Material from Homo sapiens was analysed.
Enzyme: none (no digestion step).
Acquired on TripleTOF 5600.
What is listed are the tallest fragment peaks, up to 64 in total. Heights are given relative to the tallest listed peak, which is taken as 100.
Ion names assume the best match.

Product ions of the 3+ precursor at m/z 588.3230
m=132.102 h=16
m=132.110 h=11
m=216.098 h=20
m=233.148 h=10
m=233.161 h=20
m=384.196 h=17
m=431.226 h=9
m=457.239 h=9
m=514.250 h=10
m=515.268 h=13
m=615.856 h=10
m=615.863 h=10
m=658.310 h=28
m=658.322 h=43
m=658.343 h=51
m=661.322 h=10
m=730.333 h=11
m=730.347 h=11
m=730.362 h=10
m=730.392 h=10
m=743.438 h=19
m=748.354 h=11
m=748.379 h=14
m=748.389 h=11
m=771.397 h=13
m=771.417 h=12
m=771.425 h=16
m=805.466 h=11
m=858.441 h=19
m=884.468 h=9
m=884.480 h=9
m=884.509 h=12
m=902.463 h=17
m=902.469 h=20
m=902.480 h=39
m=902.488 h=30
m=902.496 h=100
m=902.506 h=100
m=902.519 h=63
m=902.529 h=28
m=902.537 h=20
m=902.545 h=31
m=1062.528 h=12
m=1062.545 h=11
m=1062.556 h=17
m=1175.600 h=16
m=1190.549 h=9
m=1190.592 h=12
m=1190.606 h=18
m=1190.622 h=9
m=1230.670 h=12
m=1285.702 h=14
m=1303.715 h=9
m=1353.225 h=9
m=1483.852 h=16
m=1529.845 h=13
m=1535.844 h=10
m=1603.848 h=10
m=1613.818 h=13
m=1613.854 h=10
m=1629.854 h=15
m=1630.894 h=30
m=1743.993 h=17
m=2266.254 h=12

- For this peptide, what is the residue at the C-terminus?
  L/I, leucine or isoleucine.

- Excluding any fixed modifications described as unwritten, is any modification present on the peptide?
  The answer is no.

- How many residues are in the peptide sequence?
  16 amino acid residues.

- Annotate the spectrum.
  132.102 y(1), 216.098 b(2), 457.239 b(4), 514.250 b(5), 658.322 int(PFRAAD), 658.343 b(12)-NH3++, 661.322 b(6), 730.347 b(7)-H2O, 748.354 b(7), 805.466 y(7), 884.509 y(8)-H2O, 902.506 y(8), 1529.845 y(14)-H2O, 1613.854 b(15)-H2O, 1630.894 y(15)-H2O

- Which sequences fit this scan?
  NTLQGFSIPFRAADLL (very strong, 99%)

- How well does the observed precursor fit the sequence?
  The calculated m/z is 588.3211, so the error is +3.3 ppm.

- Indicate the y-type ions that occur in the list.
  y1, y7 and y8.

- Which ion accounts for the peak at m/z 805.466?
  It is y(7) at m/z 805.466: the last 7 residues (FRAADLL), charge 1+.

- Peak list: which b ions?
  b2, b4, b5, b6 and b7.